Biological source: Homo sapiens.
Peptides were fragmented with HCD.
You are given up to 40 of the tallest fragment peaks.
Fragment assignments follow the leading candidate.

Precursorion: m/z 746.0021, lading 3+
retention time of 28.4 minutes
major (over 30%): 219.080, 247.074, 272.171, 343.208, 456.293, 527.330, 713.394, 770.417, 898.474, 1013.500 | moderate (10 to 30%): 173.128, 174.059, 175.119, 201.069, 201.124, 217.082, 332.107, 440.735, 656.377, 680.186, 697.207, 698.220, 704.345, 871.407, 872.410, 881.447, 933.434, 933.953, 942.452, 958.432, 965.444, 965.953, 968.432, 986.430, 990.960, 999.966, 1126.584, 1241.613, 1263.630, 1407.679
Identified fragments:
770.417,y8
1013.500,y10
527.330,y5
343.208,y3
456.293,y4
713.394,y7
272.171,y2
898.474,y9
965.953,y18-H2O²⁺+i
881.447,y9-NH3
656.377,y6
174.059,b1
965.444,y18-H2O²⁺
332.107,internal DTD
1241.613,y12
175.119,y1
440.735,y9-H2O²⁺
1126.584,y11
217.082,internal DT
Top hit: [+42.0106]-MDTDLETM[+15.9949]DLDQGGEALAPR
Estimated confidence: medium, 80%
Alternative assignments: [+42.0106]-M[+15.9949]DTDLETMDLDQGGEALAPR [very low, 10%]
These differ only in where the modification sits.
Protein: U5 small nuclear ribonucleoprotein 200 kDa helicase (SNRNP200, O75643); Position in protein: 387-406; Protein's organism: Homo sapiens